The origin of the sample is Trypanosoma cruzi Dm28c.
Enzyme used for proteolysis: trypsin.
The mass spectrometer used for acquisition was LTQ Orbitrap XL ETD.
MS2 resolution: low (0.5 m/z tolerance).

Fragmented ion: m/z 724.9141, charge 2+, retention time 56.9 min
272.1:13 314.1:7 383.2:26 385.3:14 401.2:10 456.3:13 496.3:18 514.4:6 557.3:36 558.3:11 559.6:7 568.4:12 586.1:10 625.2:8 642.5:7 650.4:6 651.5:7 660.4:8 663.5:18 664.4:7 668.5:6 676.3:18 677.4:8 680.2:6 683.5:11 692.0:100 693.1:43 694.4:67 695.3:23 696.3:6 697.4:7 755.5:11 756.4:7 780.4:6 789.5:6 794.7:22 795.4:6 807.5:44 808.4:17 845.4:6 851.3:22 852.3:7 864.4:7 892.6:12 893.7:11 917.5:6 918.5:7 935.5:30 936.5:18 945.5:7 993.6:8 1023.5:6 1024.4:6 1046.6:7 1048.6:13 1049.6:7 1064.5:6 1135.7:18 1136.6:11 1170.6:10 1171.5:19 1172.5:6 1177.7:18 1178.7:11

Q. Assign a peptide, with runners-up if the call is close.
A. [Acetyl]-SALSLQLHTALPR
Confidence: confident, 99%

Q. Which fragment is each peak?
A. y2 272.1, y3 385.3, y4 456.3, y5 557.3, y6 694.4, y7 807.5, y8 935.5, y9 1048.6, y10 1135.7, y10^2+ 568.4, y12^2+ 660.4, b3 314.1, b4 401.2, b5 514.4, b7 755.5, b8 892.6, b9 993.6, b10 1064.5, b11 1177.7, y7-H2O 789.5, y8-H2O 917.5, y8-NH3 918.5, b4-H2O 383.2, b5-H2O 496.3, b10-H2O 1046.6, y5 13C 558.3, y6 13C 695.3, b7 13C 756.4, y7 13C 808.4, y8 13C 936.5, y9 13C 1049.6, y10 13C 1136.6, b11 13C 1178.7

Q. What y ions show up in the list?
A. y2, y3, y4, y5, y6, y7, y8, y9, y10 and y12.

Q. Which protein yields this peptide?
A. phosphoglycerate mutase (2,3-diphosphoglycerate-independent) (TCDM_05955, V5BM55), residues 2 to 14.

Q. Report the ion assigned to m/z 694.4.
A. What appears at m/z 694.4 is y6, namely the last 6 residues (HTALPR), charge 1+.